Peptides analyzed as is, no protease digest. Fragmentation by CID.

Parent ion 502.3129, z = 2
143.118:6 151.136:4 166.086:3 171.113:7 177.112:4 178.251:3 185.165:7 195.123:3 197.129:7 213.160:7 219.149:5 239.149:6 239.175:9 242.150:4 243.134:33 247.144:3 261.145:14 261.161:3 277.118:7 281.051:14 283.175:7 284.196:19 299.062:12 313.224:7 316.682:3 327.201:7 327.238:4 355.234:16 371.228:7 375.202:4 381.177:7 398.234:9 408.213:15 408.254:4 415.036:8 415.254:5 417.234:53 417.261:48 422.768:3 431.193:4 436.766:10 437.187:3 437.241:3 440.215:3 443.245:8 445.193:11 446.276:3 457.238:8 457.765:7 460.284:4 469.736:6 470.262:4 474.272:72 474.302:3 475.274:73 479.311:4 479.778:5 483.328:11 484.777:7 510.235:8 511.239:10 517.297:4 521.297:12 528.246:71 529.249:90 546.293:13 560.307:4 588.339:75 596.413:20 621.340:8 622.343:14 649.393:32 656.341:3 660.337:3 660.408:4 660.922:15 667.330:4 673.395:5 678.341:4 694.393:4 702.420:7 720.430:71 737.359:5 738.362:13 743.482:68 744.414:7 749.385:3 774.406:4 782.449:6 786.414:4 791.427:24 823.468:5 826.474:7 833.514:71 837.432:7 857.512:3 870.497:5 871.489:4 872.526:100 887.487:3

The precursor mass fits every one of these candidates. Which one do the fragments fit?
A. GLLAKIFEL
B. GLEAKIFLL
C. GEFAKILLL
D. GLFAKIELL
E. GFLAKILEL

Option A, GLLAKIFEL.

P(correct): 0.99
Fragment annotation: 261.145 (y2) | 408.213 (y3) | 521.297 (y4) | 649.393 (y5) | 720.430 (y6) | 833.514 (y7) | 417.261 (y7++) | 171.113 (b2) | 284.196 (b3) | 355.234 (b4) | 483.328 (b5) | 596.413 (b6) | 743.482 (b7) | 872.526 (b8) | 436.766 (b8++) | 243.134 (y2-H2O) | 702.420 (y6-H2O) | 408.254 (y7-H2O++) | 143.118 (a2) | 327.238 (a4) | 313.224 (int. LAK)
Further peaks fit a co-eluting peptide: VFAGVFNTF (2+), giving 166.086 (y1) | 247.144 (b2) | 375.202 (b4) | 381.177 (y3) | 474.272 (b5) | 528.246 (y4) | 621.340 (b6)